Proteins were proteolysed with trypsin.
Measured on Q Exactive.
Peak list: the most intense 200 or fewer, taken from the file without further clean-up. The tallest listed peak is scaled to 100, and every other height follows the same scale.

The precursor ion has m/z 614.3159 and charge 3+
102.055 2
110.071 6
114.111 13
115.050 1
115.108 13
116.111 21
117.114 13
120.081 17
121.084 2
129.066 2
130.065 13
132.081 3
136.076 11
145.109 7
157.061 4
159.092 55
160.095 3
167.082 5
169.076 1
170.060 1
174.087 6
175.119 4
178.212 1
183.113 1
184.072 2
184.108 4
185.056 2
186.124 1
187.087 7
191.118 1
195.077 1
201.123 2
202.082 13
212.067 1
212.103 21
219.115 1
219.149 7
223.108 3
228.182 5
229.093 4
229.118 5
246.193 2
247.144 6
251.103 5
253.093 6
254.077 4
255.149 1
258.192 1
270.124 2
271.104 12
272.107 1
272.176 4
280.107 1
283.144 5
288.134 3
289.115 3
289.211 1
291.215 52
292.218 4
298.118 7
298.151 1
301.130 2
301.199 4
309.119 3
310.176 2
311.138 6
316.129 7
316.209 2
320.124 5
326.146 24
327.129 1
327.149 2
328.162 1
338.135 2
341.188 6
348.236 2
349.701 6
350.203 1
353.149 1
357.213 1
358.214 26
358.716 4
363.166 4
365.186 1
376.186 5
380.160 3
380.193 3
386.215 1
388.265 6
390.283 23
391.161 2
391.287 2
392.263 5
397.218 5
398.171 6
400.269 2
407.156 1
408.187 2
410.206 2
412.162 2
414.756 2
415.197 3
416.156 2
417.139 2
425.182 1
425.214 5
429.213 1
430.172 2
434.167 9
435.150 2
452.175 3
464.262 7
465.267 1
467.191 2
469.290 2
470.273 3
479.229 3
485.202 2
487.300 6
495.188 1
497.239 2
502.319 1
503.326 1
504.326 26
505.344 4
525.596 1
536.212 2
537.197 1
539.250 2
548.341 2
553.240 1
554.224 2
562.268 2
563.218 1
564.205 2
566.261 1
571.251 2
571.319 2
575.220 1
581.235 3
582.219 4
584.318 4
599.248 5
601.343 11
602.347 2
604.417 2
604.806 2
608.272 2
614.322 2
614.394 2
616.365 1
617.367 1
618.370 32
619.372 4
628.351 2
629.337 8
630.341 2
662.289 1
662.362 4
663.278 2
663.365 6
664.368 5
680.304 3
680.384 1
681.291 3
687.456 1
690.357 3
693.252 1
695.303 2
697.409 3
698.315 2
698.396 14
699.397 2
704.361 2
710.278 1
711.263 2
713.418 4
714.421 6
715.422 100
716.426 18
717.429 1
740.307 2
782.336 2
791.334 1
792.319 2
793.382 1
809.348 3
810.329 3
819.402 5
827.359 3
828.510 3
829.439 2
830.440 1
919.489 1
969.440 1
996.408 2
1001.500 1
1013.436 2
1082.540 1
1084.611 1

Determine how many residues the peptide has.
Its length is 14 residues.

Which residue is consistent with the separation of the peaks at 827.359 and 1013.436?
The spacing comes out at 186.077. That corresponds to tryptophan (W), residue mass 186.079.

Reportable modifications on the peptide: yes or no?
Yes. To report: an iTRAQ 4-plex tag on K14.

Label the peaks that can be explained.
mz,ion
102.055,immonium E
114.111,tag reporter
115.108,tag reporter
116.111,tag reporter
117.114,tag reporter
120.081,immonium F
121.084,immonium F+i
136.076,immonium Y
145.109,intact tag
159.092,immonium W
160.095,immonium W+i
174.087,a2
184.072,b2-H2O
184.108,internal PN-CO
185.056,b2-NH3
201.123,internal VE-CO
202.082,b2
212.103,internal PN
219.149,internal FV-CO
223.108,internal SY-CO
229.093,internal NN
229.118,internal VE
247.144,internal FV
251.103,internal SY
271.104,b3-H2O
272.107,b3-H2O+i
283.144,internal YF-CO
288.134,internal EW-CO
289.115,b3
291.215,y1
292.218,y1+i
298.118,internal EW-H2O
311.138,internal YF
316.129,internal EW
320.124,internal SSY-H2O
326.146,internal PNN
327.149,internal PNN+i
328.162,internal NNV
338.135,internal SSY
349.701,y5-NH3²⁺
350.203,y5-NH3²⁺+i
358.214,y5²⁺
358.716,y5²⁺+i
376.186,internal FVE
380.160,internal SYF-H2O
390.283,y2
391.287,y2+i
398.171,internal SYF
410.206,internal YFV
414.756,y6²⁺
415.197,internal VEW
425.214,internal PNNV
429.213,internal EWI
434.167,b4-H2O
435.150,b4-NH3
452.175,b4
485.202,internal SSYF
487.300,y3-NH3
497.239,internal SYFV
504.326,y3
539.250,internal YFVE
562.268,internal FVEW
571.251,a5
581.235,b5-H2O
582.219,b5-NH3
599.248,b5
601.343,y4-NH3
602.347,y4-NH3+i
618.370,y4
619.372,y4+i
680.304,b6-H2O
681.291,b6-NH3
698.315,b6
698.396,y5-NH3
699.397,y5-NH3+i
715.422,y5
716.426,y5+i
717.429,y5+2i
809.348,b7-H2O
810.329,b7-NH3
827.359,b7
828.510,y6
996.408,b8-NH3
1013.436,b8

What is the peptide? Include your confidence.
NSSYFVEWIPNNVK(itraq4)
Estimated confidence: secure, 99%

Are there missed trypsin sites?
No.

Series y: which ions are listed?
y1, y2, y3, y4, y5 and y6.

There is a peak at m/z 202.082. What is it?
For m/z 202.082, the assignment is b2: the first 2 residues (NS), charge 1+.